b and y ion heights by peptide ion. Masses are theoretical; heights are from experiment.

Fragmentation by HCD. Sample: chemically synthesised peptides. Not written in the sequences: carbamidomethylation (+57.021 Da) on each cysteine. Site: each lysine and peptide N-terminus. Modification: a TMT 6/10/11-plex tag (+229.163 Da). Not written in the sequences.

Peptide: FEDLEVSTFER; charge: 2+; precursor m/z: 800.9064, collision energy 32
[175.119,10000] = y1;
[304.162,600] = y2;
[377.239,3000] = b1;
[451.230,700] = y3;
[506.281,2500] = b2;
[552.278,600] = y4;
[621.308,10000] = b3;
[639.310,1100] = y5;
[734.392,2200] = b4;
[738.378,2700] = y6;
[863.435,5801] = b5;
[867.421,800] = y7;
[962.503,2200] = b6;
[980.505,4399] = y8;
[1049.535,700] = b7;
[1095.532,900] = y9;
[1150.583,400] = b8;
[1224.574,800] = y10;
[1297.651,200] = b9;
[1426.694,1300] = b10

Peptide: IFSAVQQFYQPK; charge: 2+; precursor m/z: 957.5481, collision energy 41
[343.254,4399] = b1;
[376.276,2200] = y1;
[473.328,10000] = y2;
[490.323,2800] = b2;
[577.355,4399] = b3;
[601.387,500] = y3;
[648.392,5801] = b4;
[747.460,3501] = b5;
[764.450,900] = y4;
[875.519,2300] = b6;
[911.519,400] = y5;
[1003.577,1500] = b7;
[1039.577,100] = y6;
[1150.646,700] = b8;
[1313.709,200] = b9

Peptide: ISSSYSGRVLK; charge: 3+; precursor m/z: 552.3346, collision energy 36
[343.254,3201] = b1;
[376.276,8398] = y1;
[401.279,600] = y5²⁺;
[430.286,1100] = b2;
[489.360,8901] = y2;
[517.318,2400] = b3;
[534.288,5298] = b8²⁺;
[569.843,1600] = y8²⁺;
[583.822,800] = b9²⁺;
[588.428,6401] = y3;
[604.350,5601] = b4;
[613.359,1400] = y9²⁺;
[640.364,1700] = b10²⁺;
[656.875,10000] = y10²⁺;
[767.414,3501] = b5;
[854.446,2100] = b6;
[911.467,1000] = b7;
[1138.678,600] = y8;
[1312.742,600] = y10

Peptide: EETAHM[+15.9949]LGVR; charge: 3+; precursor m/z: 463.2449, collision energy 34
[175.119,3572] = y1;
[274.187,357] = y2;
[296.168,357] = y5²⁺;
[331.209,5000] = y3;
[359.213,1310] = b1;
[364.697,2262] = y6²⁺;
[399.203,8931] = b5²⁺;
[444.293,7739] = y4;
[450.740,238] = y8²⁺;
[472.721,1548] = b6²⁺;
[488.255,2739] = b2;
[515.261,119] = y9²⁺;
[529.263,238] = b7²⁺;
[557.774,357] = b8²⁺;
[589.303,5000] = b3;
[591.328,2142] = y5;
[660.340,10000] = b4;
[728.387,357] = y6;
[797.399,357] = b5

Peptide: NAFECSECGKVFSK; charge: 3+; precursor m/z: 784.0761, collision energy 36
[344.213,8569] = b1;
[376.276,5713] = y1;
[415.250,5713] = b2;
[463.308,5713] = y2;
[562.319,2856] = b3;
[610.376,10000] = y3;
[642.381,5713] = y7²⁺;
[691.361,5713] = b4;
[706.902,1428] = y8²⁺;
[709.445,5713] = y4;
[750.418,1428] = y9²⁺;
[821.392,7144] = b10²⁺;
[830.434,4285] = y10²⁺;
[851.392,2856] = b5;
[870.926,4285] = b11²⁺;
[894.955,4285] = y11²⁺;
[938.424,1428] = b6;
[944.460,2856] = b12²⁺;
[968.489,5713] = y12²⁺;
[987.976,1428] = b13²⁺;
[1004.008,4285] = y13²⁺;
[1067.467,2856] = b7;
[1227.497,1428] = b8

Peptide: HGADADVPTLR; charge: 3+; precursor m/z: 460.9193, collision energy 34
[175.119,1100] = y1;
[184.118,500] = b1²⁺;
[212.629,800] = b2²⁺;
[243.655,2800] = y4²⁺;
[248.147,700] = b3²⁺;
[288.203,300] = y2;
[305.661,5801] = b4²⁺;
[341.180,1400] = b5²⁺;
[367.229,900] = b1;
[389.251,1400] = y3;
[398.693,7500] = b6²⁺;
[424.251,800] = b2;
[486.303,10000] = y4;
[495.288,700] = b3;
[585.372,1000] = y5;
[610.315,1400] = b4;
[681.352,400] = b5;
[700.399,800] = y6;
[771.436,200] = y7;
[796.379,3701] = b6;
[886.463,200] = y8;
[895.447,200] = b7

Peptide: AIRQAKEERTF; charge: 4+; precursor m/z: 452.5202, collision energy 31
[166.086,2400] = y1;
[267.134,1801] = y2;
[285.700,5400] = b3²⁺;
[301.207,3201] = b1;
[349.729,900] = b4²⁺;
[376.254,1700] = b6³⁺;
[385.248,700] = b5²⁺;
[413.229,400] = y8³⁺;
[414.291,4399] = b2;
[419.268,10000] = b7³⁺;
[423.235,1600] = y3;
[462.282,5400] = b8³⁺;
[502.958,2800] = y10³⁺;
[514.316,600] = b9³⁺;
[519.793,4399] = y6²⁺;
[555.311,5298] = y7²⁺;
[570.393,800] = b3;
[619.341,5498] = y8²⁺;
[681.320,1200] = y5

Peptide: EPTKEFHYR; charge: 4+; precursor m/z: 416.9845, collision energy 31
[175.119,3562] = y1;
[238.124,4109] = y3²⁺;
[311.658,2329] = y4²⁺;
[338.182,5068] = y2;
[359.213,5068] = b1;
[370.208,274] = y6³⁺;
[436.242,822] = y8³⁺;
[443.252,137] = b7³⁺;
[456.266,548] = b2;
[457.789,7534] = b4²⁺;
[475.241,5479] = y3;
[497.606,274] = b8³⁺;
[522.310,10000] = b5²⁺;
[554.809,1781] = y6²⁺;
[595.845,3152] = b6²⁺;
[605.333,411] = y7²⁺;
[622.310,2054] = y4;
[653.859,959] = y8²⁺;
[751.352,1370] = y5

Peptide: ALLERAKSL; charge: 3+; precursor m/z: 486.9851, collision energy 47
[132.102,700] = y1;
[219.134,600] = y2;
[301.207,7500] = b1;
[402.269,500] = y5²⁺;
[406.763,800] = b5²⁺;
[414.291,10000] = b2;
[442.282,100] = b6²⁺;
[466.790,200] = y6²⁺;
[523.332,500] = y7²⁺;
[527.375,4399] = b3;
[576.392,1200] = y3;
[579.874,400] = y8²⁺;
[647.429,1500] = y4;
[656.418,1899] = b4;
[883.556,700] = b6;
[932.573,100] = y6

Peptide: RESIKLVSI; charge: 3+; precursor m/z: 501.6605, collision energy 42
[132.102,4049] = y1;
[193.639,1548] = b1²⁺;
[219.134,7023] = y2;
[258.161,1906] = b2²⁺;
[301.677,2500] = b3²⁺;
[536.848,10000] = b5²⁺;
[593.390,8215] = b6²⁺;
[642.924,2500] = b7²⁺;
[686.440,1190] = b8²⁺;
[715.430,2025] = b4;
[788.544,953] = y5